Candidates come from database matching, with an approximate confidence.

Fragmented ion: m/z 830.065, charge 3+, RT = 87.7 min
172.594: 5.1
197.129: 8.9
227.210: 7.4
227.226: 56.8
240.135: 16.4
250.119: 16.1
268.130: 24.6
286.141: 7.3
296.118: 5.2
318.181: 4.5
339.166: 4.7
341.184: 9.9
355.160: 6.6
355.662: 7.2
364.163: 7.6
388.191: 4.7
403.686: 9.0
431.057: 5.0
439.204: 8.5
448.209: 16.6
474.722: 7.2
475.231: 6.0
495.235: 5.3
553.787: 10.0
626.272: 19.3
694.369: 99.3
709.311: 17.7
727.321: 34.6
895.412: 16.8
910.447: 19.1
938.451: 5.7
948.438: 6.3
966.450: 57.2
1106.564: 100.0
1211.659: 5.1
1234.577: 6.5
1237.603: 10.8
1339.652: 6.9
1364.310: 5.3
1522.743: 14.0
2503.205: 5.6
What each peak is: 694.369 = y6, 910.447 = y8 +TD, 1106.564 = y10 +PV, 553.787 = y10++, 1237.603 = y11 +M, 1522.743 = y14 +PST, 495.235 = b6, 626.272 = b7 +M, 727.321 = b8 +T, 364.163 = b8++, 895.412 = b10 +PA, 448.209 = b10++, 966.450 = b11 +A, 709.311 = b8-H2O, 355.160 = b8-H2O++, 403.686 = b9-H2O++, 439.204 = b10-H2O++, 948.438 = b11-H2O, 474.722 = b11-H2O++, 938.451 = a11, 197.129 = int. PV, 240.135 = int. PAA, 268.130 = int. PST-H2O, 286.141 = int. PST, 341.184 = int. TPAA
Peptide call: HGAASAMTPAAPSTMPVTDPFAFGR - 90%
Calculated monoisotopic mass: 2487.1675 Da
Explained intensity: 78%
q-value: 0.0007
Observed mass: 2487.173 Da

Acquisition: Source organism: Danio rerio. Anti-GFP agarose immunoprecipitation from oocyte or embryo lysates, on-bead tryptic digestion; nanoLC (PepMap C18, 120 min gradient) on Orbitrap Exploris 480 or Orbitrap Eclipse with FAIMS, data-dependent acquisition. Protease for the digest: trypsin. The experiment used HCD for fragmentation.